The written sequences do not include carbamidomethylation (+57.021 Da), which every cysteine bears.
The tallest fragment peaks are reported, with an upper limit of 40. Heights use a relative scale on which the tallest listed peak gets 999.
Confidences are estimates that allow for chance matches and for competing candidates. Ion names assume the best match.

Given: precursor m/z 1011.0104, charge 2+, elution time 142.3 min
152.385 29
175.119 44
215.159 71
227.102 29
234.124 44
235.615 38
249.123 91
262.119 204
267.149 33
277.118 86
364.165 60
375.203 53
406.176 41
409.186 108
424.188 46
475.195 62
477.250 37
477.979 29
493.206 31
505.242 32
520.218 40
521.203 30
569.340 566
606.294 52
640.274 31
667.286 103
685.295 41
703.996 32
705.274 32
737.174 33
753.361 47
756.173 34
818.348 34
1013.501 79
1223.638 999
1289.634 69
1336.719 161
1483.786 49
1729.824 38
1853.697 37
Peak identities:
- y11, 1223.638
- y5, 569.340
- internal-FN, 262.119
- y12, 1336.719
- internal-FFN, 409.186
- b5-H2O, 667.286
- a2, 249.123
- b2, 277.118
- y9, 1013.501
- internal-NFL, 375.203
- y13, 1483.786
- b3, 424.188
- internal-FN-CO, 234.124
- y1, 175.119
- b5, 685.295
- b3-H2O, 406.176
- b4-H2O, 520.218
- b4-NH3, 521.203
Best candidate: EFFNFLPLSNQDPSPIR (99%)
Modified residues: none | Theoretical neutral mass: 2020.0054 Da | Mass error: +0.4 ppm | Explained intensity: 76% | Backbone bonds with an ion: 8 of 16 | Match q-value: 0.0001

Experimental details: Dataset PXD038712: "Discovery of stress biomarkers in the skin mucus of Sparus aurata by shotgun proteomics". Species sampled: Sparus aurata. The protease here was trypsin. Recorded on Q Exactive.